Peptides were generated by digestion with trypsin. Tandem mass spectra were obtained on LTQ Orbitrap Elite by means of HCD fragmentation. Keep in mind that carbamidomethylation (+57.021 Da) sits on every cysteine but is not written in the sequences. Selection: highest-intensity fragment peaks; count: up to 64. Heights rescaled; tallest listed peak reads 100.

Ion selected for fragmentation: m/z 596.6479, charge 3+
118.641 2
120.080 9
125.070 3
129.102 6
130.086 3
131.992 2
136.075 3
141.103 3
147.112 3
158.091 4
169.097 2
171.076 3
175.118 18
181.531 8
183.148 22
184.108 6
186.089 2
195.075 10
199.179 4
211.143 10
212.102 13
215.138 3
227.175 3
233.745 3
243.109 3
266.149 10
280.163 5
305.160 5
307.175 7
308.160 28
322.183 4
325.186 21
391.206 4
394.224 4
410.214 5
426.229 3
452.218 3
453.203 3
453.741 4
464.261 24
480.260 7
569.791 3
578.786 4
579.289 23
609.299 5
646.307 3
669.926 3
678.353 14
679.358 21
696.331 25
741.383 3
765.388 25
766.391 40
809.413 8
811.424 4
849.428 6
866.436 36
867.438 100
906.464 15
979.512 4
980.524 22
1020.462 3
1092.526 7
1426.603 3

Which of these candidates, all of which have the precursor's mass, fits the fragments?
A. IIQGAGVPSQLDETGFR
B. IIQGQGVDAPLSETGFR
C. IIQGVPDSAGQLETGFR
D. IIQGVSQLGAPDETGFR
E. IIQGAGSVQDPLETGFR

IIQGQGVDAPLSETGFR, choice B.

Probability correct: 99%
Matched peaks: 175.118 [y1]; 322.183 [y2]; 480.260 [y4]; 609.299 [y5]; 696.331 [y6]; 809.413 [y7]; 906.464 [y8]; 453.741 [y8^2]; 1092.526 [y10]; 227.175 [b2]; 811.424 [b8]; 979.512 [b10]; 158.091 [y1-17]; 305.160 [y2-17]; 199.179 [a2]; 120.080 [Imm-F]